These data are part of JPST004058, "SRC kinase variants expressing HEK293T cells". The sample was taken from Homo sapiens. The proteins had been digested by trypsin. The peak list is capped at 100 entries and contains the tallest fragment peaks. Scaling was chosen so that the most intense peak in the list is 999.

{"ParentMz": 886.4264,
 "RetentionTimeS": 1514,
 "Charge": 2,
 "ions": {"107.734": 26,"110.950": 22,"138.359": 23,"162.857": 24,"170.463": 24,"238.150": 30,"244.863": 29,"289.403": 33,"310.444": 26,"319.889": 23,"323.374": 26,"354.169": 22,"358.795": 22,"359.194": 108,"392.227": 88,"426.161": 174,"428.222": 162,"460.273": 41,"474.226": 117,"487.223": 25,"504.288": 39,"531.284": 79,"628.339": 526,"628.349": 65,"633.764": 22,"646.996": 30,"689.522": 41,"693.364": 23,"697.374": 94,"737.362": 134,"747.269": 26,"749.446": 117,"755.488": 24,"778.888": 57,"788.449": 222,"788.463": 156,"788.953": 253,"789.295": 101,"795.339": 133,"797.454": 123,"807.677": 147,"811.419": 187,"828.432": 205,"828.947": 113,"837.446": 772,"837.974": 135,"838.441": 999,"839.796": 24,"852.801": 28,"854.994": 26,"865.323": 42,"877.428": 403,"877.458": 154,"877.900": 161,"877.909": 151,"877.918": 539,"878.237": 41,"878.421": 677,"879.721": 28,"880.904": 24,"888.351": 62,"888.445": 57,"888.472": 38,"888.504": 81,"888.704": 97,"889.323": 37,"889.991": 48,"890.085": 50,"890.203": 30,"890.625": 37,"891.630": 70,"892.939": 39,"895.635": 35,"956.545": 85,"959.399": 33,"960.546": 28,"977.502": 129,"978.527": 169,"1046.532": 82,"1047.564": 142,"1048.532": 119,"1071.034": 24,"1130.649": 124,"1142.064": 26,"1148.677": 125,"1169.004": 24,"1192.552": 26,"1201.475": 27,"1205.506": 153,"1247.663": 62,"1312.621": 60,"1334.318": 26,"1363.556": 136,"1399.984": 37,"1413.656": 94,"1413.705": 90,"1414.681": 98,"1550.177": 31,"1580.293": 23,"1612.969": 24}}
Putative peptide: KTES(ph)PIKLS(ph)PATPSR - 95%
Elemental formula: C70H124N20O29P2; Monoisotopic mass: 1770.8318 Da; Precursor mass error: +3.6 ppm; Explained intensity: 27%; Bonds covered: 6 of 14; Organism: Homo sapiens; Order not shown by the fragments: K1-E3, S4-L8, P13-R15
Ion assignments: 531.284 -> y(5), 628.339 -> y(6), 795.339 -> y(7), 359.194 -> b(3), 977.502 -> b(8), 1312.621 -> b(11), 1413.656 -> b(12), 697.374 -> y(7)-H3PO4, 1148.677 -> y(11)-H3PO4, 428.222 -> b(4)-H3PO4, 1046.532 -> b(9)-H3PO4, 837.446 -> precursor-H3PO4 2+, 877.428 -> precursor-H2O 2+, 877.909 -> precursor-NH3 2+